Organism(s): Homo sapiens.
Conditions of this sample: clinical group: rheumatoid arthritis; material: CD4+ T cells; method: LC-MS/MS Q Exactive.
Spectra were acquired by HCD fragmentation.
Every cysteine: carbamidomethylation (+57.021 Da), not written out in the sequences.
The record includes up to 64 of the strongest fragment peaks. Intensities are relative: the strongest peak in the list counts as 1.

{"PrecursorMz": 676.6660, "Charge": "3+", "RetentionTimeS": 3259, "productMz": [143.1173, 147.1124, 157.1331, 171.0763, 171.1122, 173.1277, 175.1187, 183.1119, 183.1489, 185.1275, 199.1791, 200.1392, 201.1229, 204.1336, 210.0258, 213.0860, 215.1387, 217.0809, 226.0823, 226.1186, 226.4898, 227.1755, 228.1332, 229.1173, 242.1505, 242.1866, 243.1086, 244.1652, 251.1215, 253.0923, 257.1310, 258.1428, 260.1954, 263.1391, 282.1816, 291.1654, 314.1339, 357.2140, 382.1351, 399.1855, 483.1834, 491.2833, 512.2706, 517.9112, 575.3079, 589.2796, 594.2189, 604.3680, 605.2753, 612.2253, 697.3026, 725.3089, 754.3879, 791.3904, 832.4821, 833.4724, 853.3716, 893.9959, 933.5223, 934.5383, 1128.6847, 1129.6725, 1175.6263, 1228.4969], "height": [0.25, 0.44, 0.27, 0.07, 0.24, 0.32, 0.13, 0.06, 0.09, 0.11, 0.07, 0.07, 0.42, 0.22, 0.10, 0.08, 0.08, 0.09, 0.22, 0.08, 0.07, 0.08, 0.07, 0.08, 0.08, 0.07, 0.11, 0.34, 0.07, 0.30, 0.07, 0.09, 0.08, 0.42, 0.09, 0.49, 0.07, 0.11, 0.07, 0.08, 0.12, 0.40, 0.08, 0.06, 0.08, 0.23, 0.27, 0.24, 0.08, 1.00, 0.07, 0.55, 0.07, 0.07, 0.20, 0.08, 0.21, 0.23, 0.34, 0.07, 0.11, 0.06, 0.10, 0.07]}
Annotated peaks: 147.1124 -> y1 +K | 204.1336 -> y2 +G | 291.1654 -> y3 +S | 491.2833 -> y5 +SL | 604.3680 -> y6 +L | 832.4821 -> y8 +DL | 933.5223 -> y9 +T | 1175.6263 -> y11 +NQ | 253.0923 -> b2 +HD | 382.1351 -> b3 +E | 483.1834 -> b4 +T | 612.2253 -> b5 +E | 725.3089 -> b6 +I | 853.3716 -> b7 +Q | 594.2189 -> b5-H2O | 173.1277 -> int. LS-CO | 183.1119 -> int. LS-H2O | 199.1791 -> int. LL-CO | 201.1229 -> int. LS | 217.0809 -> int. TD | 227.1755 -> int. LL | 229.1173 -> int. DL | 242.1505 -> int. IQ | 243.1086 -> int. QN | 258.1428 -> int. LSG
Best hit: HDETEIQNQTDLLSLSGK (confident)
Formula: C84H138N24O34
Explained intensity: 57%
Backbone bonds with an ion: 13 of 17
Taxon: Homo sapiens
Neutral mass: 2026.976 Da